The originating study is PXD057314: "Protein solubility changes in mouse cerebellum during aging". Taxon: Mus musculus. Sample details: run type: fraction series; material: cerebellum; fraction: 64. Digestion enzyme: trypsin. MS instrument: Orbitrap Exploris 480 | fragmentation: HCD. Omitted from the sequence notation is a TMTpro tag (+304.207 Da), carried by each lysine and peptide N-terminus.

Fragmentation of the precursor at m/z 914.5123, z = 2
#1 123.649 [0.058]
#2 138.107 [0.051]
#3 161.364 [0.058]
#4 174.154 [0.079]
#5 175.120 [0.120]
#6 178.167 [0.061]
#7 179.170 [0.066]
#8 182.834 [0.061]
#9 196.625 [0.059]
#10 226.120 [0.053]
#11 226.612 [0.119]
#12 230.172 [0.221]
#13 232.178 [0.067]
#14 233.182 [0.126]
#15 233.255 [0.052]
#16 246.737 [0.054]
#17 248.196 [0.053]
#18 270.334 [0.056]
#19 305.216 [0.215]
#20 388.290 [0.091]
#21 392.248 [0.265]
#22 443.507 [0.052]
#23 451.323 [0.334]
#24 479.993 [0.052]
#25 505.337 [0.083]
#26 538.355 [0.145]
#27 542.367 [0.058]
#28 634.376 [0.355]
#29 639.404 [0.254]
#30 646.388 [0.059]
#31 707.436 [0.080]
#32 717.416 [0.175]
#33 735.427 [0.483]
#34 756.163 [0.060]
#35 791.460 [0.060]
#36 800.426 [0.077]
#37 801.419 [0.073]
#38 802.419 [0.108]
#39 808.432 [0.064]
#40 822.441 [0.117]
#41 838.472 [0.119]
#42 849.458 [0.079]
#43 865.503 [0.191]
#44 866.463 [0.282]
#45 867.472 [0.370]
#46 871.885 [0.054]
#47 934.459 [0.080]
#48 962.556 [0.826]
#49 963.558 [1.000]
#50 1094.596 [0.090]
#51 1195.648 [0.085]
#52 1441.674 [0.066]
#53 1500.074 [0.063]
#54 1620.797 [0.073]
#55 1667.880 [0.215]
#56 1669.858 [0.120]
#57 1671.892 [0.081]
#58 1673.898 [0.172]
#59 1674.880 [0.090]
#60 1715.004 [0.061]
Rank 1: SLETMPPETSK (very strong, 99%)
Modified residues: only the fixed ones; Calculated monoisotopic mass: 1826.9945 Da; Precursor error: +8.5 ppm; Intensity explained: 55%; Cleavages seen: 9 of 10; Order not fixed by the main ion series: P7-E8
Fragment annotation:
451.323: y1
538.355: y2
639.404: y3
865.503: y5
962.556: y6
392.248: b1
505.337: b2
634.376: b3
735.427: b4
866.463: b5
717.416: b4-18
707.436: a4
838.472: a5
305.216: intact tag
963.558: y6+i